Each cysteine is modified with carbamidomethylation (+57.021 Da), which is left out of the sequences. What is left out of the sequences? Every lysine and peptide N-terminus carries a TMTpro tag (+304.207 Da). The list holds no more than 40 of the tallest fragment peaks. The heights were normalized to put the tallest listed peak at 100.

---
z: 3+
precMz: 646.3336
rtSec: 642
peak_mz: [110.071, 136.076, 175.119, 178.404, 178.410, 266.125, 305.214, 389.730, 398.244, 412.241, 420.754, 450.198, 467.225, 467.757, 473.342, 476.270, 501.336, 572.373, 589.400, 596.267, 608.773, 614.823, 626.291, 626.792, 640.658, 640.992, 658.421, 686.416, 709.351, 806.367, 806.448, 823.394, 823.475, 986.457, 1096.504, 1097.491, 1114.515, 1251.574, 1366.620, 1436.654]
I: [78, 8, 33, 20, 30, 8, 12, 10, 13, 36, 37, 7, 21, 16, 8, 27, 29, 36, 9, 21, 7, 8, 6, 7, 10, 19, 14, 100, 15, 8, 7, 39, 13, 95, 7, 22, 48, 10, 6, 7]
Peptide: PVANHQYNIEYER - 0.99
Chemical formula: C80[13C]7H130N22[15N]2O26
Calculated monoisotopic mass: 1935.9764 Da
Share of listed intensity explained: 85%
Bond coverage: 10 of 12
Protein match: General transcription factor IIF subunit 2 (GTF2F2, P13984)
Location: 155-167
Organism: Homo sapiens
Observed mass: 1935.979 Da
Marked peaks: {"b4": 686.416, "y7": 986.457, "H immonium": 110.071, "y8": 1114.515, "y6": 823.394, "b3": 572.373, "b5²⁺": 412.241, "y1": 175.119, "b2": 501.336, "b6²⁺": 476.270, "y8-NH3": 1097.491, "y4": 596.267, "y3": 467.225, "parent-NH3³⁺ M+1": 640.992, "b6-NH3²⁺": 467.757, "y5": 709.351, "a4": 658.421, "b5": 823.475, "tag ion": 305.214, "parent-NH3³⁺": 640.658, "y9": 1251.574, "a2": 473.342, "b8²⁺": 614.823, "Y immonium": 136.076, "y6-NH3": 806.367, "internal HQ": 266.125, "b5-NH3": 806.448, "y11": 1436.654, "y8-H2O": 1096.504, "y9²⁺ M+1": 626.792, "y3-NH3": 450.198, "y9²⁺": 626.291}

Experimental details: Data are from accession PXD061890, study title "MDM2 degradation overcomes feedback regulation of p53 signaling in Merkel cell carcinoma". Sampled organism(s): Homo sapiens. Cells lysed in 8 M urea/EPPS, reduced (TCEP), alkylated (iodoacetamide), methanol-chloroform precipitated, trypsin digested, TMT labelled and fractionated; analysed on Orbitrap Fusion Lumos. Enzyme used for proteolysis: trypsin. Acquisition details: instrument Orbitrap Fusion Lumos, fragmentation HCD.